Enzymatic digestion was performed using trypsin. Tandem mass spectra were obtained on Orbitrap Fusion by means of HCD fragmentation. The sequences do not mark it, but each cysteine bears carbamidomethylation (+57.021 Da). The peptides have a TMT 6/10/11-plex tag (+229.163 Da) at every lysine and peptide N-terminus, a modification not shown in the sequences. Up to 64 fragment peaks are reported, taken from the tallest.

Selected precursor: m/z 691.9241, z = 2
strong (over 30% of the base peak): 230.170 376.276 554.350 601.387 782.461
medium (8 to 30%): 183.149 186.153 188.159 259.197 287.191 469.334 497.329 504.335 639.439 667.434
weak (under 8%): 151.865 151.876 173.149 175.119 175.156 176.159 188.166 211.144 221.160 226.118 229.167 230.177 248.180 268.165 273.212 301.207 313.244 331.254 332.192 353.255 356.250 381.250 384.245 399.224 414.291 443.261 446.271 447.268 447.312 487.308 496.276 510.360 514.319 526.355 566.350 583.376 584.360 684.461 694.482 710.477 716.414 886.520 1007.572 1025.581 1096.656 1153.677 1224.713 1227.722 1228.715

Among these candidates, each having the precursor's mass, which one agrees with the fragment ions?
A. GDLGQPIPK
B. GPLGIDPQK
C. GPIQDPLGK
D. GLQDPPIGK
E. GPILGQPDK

B, sequence GPLGIDPQK. Totals of matched b and y ions: 4 for A, 13 for B, 7 for C, 4 for D and 9 for E.

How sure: firm
Annotated peaks:
601.387	y3
230.170	whole tag
782.461	b6
376.276	y1
554.350	b4
287.191	b1
469.334	a3
639.439	a5
497.329	b3
259.197	a1
504.335	y2
667.434	b5
183.149	internal PL-CO
716.414	y4
268.165	internal PLG
384.245	b2
496.276	internal PLGID
226.118	internal PQ
487.308	y2-NH3
526.355	a4
211.144	internal PL
886.520	y6
583.376	y3-H2O
1096.656	y8
584.360	y3-NH3
1007.572	b8
356.250	a2
381.250	internal PLGI
399.224	internal LGID